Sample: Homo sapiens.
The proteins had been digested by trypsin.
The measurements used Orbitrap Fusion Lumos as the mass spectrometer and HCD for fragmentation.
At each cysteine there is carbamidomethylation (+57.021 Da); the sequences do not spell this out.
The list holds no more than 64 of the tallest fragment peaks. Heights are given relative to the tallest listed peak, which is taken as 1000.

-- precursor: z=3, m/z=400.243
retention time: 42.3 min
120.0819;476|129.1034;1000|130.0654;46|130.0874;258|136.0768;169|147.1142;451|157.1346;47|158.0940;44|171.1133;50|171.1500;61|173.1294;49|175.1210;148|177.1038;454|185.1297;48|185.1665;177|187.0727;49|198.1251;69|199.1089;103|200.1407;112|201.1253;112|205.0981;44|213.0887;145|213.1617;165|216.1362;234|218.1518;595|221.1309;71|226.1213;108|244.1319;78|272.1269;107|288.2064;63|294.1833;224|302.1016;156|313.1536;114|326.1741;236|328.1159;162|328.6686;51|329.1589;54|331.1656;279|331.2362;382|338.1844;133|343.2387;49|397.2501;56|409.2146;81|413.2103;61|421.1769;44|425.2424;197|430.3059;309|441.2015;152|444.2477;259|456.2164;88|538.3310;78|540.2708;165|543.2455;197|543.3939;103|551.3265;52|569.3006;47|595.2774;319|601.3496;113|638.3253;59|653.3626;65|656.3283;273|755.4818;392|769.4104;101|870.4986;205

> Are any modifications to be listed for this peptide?
Yes. To report: deamidation on N6.

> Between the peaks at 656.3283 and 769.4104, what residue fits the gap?
The interval measures 113.0821 and matches leucine or isoleucine (L/I), residue mass 113.0841.

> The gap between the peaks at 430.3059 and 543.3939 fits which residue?
They sit 113.0880 apart, and that matches leucine or isoleucine (L/I) (residue mass 113.0841).

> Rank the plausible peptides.
LSKDPN[+0.9840]IVIAK [0.98]

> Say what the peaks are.
129.10 -> y1-H2O; 130.09 -> y1-NH3; 147.11 -> y1; 173.13 -> a2; 200.14 -> y2-H2O; 201.13 -> b2; 218.15 -> y2; 313.15 -> internal-SKD-H2O; 326.17 -> internal-PN[+0.9840]I; 328.12 -> internal-DPN[+0.9840]; 328.67 -> b6 2+; 331.17 -> internal-SKD; 331.24 -> y3; 425.24 -> internal-PN[+0.9840]IV; 430.31 -> y4; 441.20 -> internal-DPN[+0.9840]I; 444.25 -> b4; 538.33 -> internal-PN[+0.9840]IVI; 543.39 -> y5; 638.33 -> b6-H2O; 656.33 -> b6; 769.41 -> b7; 870.50 -> y8

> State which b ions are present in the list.
b2, b4, b6 and b7.

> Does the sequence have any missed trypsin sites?
1: after K3.

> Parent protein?
Protein disulfide-isomerase A3 (PDIA3, P30101), residues 423 to 433.

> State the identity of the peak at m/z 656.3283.
The signal at m/z 656.3283 is annotated b6: the first 6 residues (LSKDPN), charge 1+.